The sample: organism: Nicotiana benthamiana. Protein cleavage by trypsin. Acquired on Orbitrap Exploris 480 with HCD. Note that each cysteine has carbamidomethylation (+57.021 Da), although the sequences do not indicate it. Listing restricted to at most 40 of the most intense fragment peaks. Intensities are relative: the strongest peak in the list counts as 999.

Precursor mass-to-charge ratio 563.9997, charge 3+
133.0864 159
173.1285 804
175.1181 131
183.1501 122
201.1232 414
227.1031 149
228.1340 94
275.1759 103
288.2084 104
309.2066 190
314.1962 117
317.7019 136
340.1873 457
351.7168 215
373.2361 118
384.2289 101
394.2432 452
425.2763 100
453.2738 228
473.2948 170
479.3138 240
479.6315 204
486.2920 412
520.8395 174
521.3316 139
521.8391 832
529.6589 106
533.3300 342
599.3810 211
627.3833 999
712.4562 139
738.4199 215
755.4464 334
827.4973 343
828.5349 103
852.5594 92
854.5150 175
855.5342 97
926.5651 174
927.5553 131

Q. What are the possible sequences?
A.
- INGVPIELVQPEILR (0.99)

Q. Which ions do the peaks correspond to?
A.
ion	m/z
y1	175.1181
b2	228.1340
y2	288.2084
y5(2+)	314.1962
internal-PIE	340.1873
b4	384.2289
internal-PIEL	453.2738
y5	627.3833
y6-NH3	738.4199
y6	755.4464
y7	854.5150

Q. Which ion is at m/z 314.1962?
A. What appears at m/z 314.1962 is y5(2+), namely the last 5 residues (PEILR), charge 2+.

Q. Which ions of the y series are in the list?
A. y1, y2, y5, y6 and y7.